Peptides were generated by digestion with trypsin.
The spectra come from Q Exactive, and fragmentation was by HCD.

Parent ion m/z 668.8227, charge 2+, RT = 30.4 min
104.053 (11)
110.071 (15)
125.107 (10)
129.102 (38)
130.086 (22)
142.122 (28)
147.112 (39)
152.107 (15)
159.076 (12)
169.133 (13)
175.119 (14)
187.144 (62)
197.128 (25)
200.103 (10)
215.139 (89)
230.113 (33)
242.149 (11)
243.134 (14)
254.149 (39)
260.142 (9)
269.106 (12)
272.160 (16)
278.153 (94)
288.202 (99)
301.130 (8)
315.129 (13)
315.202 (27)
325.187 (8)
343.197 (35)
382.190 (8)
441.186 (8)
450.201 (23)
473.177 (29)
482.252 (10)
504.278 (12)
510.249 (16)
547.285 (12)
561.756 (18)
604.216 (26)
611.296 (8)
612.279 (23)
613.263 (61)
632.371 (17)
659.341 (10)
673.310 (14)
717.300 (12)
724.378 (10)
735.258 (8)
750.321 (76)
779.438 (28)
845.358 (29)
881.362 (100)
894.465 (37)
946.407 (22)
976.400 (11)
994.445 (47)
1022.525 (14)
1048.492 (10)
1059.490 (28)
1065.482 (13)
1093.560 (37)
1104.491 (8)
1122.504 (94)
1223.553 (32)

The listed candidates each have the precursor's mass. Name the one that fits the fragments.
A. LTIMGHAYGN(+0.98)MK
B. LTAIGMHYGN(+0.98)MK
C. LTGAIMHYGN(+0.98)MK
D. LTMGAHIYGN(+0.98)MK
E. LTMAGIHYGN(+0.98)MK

(C)
b and y ions that find a matching peak: 11 for A, 14 for B, 18 for C, 12 for D and 12 for E.

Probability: 98%
Explained peaks:
104.053 → imm. M
110.071 → imm. H
129.102 → y1-H2O+
130.086 → y1-NH3+
147.112 → y1+
159.076 → internal TG
187.144 → a2+
197.128 → b2-H2O+
215.139 → b2+
230.113 → internal TGA
242.149 → internal GAI
254.149 → b3-H2O+
260.142 → y2-H2O+
269.106 → internal MH
272.160 → b3+
278.153 → y2+
301.130 → internal HY
315.202 → a4+
325.187 → b4-H2O+
343.197 → b4+
382.190 → internal IMH
441.186 → y7++
450.201 → y4+
473.177 → internal HYGN(+0.98)
561.756 → y10++
612.279 → y11++
613.263 → y5+
724.378 → b7+
750.321 → y6+
881.362 → y7+
994.445 → y8+
1059.490 → b10+
1065.482 → y9+
1122.504 → y10+
1223.553 → y11+